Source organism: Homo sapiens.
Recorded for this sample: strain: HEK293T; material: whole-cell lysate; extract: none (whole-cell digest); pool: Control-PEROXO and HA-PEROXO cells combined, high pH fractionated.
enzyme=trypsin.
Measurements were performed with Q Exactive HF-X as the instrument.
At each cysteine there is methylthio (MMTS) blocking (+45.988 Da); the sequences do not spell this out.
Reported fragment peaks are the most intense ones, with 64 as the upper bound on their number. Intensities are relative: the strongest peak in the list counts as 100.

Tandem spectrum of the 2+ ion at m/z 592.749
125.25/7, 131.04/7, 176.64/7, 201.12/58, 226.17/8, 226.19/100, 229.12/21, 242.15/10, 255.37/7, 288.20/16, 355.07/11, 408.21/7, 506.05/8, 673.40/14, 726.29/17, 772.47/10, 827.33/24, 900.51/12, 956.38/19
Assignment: DLETSCSDIR
Assignment confidence: 90%
Modified residues: only the fixed ones
Molecular formula: C45H77N13O20S2
Monoisotopic mass: 1183.4849 Da
Share of listed intensity explained: 43%
Backbone bonds with an ion: 4 of 9
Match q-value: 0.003
From protein: Dynactin subunit 1 (DCTN1, Q14203)
Residues: 786-795
Marked peaks: a2 at 201.12 | y7 at 827.33 | b2 at 229.12 | y8 at 956.38 | y6 at 726.29 | y2 at 288.20